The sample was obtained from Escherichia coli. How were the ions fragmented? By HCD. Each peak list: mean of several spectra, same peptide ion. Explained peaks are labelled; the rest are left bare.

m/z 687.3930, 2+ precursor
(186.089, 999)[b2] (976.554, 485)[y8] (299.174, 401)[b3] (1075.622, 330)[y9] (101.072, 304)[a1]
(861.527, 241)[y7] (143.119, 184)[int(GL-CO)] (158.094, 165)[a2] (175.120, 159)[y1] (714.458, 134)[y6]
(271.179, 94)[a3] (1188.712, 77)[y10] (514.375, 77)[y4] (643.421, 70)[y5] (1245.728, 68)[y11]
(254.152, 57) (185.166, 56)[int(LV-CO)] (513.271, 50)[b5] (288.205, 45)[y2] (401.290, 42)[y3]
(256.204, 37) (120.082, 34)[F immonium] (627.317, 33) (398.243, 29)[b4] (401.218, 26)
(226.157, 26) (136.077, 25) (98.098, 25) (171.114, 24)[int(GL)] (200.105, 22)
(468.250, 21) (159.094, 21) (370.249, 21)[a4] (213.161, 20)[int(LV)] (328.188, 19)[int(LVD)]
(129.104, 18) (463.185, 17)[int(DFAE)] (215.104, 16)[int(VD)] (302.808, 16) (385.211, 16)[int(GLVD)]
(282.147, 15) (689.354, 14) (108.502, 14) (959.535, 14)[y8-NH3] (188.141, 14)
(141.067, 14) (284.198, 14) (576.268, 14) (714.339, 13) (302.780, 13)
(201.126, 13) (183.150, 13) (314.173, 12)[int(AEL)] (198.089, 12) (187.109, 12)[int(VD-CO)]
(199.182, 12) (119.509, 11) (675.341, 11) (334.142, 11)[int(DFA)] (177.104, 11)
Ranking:
  (+57.02)-AGLVDFAELLLR 99%
Mods: carbamidomethylation on the N-terminus
Theoretical neutral mass: 1372.7715 Da
Bond coverage: 11 of 11
From protein: DNA helicase II (uvrD, P03018)
Residues: 184-195
Order not fixed by the main ion series: none